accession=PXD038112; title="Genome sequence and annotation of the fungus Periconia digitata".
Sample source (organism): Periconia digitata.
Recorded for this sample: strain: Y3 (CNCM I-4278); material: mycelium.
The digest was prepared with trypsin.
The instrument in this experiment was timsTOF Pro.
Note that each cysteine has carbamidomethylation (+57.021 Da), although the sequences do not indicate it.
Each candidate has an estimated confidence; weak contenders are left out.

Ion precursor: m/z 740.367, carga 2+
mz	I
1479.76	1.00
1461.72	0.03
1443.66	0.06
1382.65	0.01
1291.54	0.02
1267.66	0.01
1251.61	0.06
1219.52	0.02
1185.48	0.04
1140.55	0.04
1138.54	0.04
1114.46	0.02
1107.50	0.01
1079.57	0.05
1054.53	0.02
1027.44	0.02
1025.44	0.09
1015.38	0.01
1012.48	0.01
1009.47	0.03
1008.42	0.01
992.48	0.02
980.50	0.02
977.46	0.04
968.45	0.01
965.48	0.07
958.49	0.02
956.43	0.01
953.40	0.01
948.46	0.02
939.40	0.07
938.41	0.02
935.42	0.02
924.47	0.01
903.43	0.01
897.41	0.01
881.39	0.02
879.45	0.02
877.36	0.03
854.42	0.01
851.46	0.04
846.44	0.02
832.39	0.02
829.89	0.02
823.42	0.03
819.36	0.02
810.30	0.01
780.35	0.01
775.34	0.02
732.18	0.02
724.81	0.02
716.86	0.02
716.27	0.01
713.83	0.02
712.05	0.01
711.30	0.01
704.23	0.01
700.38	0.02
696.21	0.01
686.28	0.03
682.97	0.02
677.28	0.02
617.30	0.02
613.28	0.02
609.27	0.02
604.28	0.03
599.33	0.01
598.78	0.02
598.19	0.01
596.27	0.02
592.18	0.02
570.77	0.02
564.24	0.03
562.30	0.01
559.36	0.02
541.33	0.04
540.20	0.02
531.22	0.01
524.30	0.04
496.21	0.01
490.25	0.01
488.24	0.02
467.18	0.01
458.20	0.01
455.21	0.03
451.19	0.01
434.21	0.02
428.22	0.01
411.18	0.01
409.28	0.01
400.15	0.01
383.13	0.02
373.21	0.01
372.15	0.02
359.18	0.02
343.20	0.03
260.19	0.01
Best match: EVLLSGTYEDPTR - good
PTMs: none; Chemical formula: C64H102N16O24; Cleavages seen: 8 of 12; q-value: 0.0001; Neutral mass: 1478.719 Da; Residues whose order the peaks leave open: E1-V2, Y8-E9, P11-R13
Identified fragments: y3 373.21, y4 488.24, b5-H2O 524.30, b6 599.33, y11-H2O^2 617.30, b7 700.38, y6 780.35, y7 881.39, y8 938.41, b9 992.48, y9-NH3 1008.42, y9 1025.44, b10 1107.50, y10 1138.54, y11 1251.61